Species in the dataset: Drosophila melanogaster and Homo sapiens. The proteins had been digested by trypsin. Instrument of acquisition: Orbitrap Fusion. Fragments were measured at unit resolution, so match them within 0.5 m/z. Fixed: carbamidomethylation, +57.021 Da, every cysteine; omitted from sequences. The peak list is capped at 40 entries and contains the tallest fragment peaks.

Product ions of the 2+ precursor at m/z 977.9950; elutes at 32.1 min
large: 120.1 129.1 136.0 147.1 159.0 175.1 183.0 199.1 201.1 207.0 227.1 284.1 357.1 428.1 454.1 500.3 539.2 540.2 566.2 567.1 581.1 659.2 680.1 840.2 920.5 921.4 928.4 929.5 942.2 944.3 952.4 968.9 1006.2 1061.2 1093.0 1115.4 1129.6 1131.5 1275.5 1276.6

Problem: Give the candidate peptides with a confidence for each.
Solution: LSNDHICYFLYQILR (prob. 0.99)

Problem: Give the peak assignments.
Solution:
120.1	immonium F
136.0	immonium Y
175.1	y(1)
183.0	b(2)-H2O
201.1	b(2)
567.1	b(5)
680.1	b(6)
840.2	b(7)
921.4	y(14) 2+
952.4	y(7)
968.9	p-H2O 2+
1115.4	y(8)
1275.5	y(9)
1276.6	y(9) 13C

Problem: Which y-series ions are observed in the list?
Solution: y1, y7, y8, y9 and y14.

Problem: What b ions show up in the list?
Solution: b2, b5, b6 and b7.